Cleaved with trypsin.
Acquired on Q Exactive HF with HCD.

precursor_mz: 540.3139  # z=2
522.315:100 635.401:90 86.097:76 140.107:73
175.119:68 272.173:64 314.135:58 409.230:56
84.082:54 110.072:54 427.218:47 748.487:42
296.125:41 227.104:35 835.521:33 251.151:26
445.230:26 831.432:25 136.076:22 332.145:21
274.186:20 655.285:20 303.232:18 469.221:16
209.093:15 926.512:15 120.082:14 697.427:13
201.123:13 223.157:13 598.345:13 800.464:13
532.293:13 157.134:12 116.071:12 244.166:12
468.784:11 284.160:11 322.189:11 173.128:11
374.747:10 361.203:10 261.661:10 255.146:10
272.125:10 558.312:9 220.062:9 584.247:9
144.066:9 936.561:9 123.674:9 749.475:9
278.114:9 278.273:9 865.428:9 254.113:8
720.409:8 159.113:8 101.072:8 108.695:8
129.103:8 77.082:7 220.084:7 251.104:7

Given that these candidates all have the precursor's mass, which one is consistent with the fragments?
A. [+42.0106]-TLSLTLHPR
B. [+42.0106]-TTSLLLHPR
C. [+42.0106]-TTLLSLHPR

Answer: B ([+42.0106]-TTSLLLHPR). b and y ions that find a matching peak: 9 for A, 15 for B and 10 for C.

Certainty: confident
Identified fragments:
| m/z | ion |
|---|---|
| 86.097 | imm(L/I) |
| 110.072 | imm(H) |
| 116.071 | a(1) |
| 144.066 | b(1) |
| 173.128 | internal SL-CO |
| 175.119 | y(1) |
| 201.123 | internal SL |
| 223.157 | internal LH-CO |
| 227.104 | b(2)-H2O |
| 251.151 | internal LH |
| 255.146 | y(2)-NH3 |
| 261.661 | y(4)++ |
| 272.173 | y(2) |
| 314.135 | b(3)-H2O |
| 332.145 | b(3) |
| 374.747 | y(6)++ |
| 409.230 | y(3) |
| 427.218 | b(4)-H2O |
| 445.230 | b(4) |
| 468.784 | y(8)++ |
| 522.315 | y(4) |
| 558.312 | b(5) |
| 635.401 | y(5) |
| 748.487 | y(6) |
| 835.521 | y(7) |
| 936.561 | y(8) |